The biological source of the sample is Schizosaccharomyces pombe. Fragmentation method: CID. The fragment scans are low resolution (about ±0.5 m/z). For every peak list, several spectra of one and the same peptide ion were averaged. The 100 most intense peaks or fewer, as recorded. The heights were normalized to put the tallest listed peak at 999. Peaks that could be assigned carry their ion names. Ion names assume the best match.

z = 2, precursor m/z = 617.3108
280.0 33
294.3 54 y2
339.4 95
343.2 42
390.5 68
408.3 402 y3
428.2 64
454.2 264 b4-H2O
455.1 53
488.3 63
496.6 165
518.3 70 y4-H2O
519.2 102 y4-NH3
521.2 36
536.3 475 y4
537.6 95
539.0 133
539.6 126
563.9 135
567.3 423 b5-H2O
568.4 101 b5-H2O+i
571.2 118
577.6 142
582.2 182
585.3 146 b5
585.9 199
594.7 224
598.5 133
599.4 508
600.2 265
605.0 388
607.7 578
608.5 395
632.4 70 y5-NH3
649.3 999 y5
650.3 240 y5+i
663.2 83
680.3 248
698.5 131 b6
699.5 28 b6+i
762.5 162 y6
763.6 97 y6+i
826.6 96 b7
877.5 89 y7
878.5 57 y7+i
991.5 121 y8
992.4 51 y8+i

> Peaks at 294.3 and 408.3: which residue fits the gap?
The spacing of 114.0 matches asparagine (N), whose residue mass is 114.0.

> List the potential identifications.
EINDILQNM[Oxidation]K 99%

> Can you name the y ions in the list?
y2, y3, y4, y5, y6, y7 and y8.